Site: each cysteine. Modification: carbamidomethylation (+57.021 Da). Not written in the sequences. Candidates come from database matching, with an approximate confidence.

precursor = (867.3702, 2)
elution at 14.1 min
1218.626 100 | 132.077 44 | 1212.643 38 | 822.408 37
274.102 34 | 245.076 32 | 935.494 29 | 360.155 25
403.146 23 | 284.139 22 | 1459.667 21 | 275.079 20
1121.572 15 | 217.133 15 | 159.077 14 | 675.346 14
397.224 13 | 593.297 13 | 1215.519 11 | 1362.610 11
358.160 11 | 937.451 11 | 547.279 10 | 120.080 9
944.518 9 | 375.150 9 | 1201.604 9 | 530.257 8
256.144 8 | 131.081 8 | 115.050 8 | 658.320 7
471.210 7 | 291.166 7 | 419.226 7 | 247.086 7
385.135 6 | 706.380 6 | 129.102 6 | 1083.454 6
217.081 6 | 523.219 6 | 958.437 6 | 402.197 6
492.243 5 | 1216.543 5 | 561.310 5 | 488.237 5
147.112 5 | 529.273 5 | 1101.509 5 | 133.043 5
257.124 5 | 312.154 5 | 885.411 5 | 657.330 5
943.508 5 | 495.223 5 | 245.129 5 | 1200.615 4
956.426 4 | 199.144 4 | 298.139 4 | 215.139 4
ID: NCPFDYACITDMVK, probable, 90%
Monoisotopic mass: 1732.7259 Da
Share of listed intensity explained: 16%
Cleavages seen: 8 of 13
Neutral mass: 1732.726 Da
Order taken from the database: N1-C2, D5-Y6, A7-C8, D11-V13
Assigned peaks: 120.080 immonium F, 129.102 y1-18, 133.043 immonium C(cam), 147.112 y1, 247.086 a2, 275.079 b2, 492.243 y4, 593.297 y5, 706.380 y6, 937.451 y8, 1215.519 y10, 1362.610 y11, 1459.667 y12

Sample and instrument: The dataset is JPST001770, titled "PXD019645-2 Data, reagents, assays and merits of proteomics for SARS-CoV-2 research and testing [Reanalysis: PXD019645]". The proteins had been digested by trypsin. The instrument used was Orbitrap Fusion Lumos.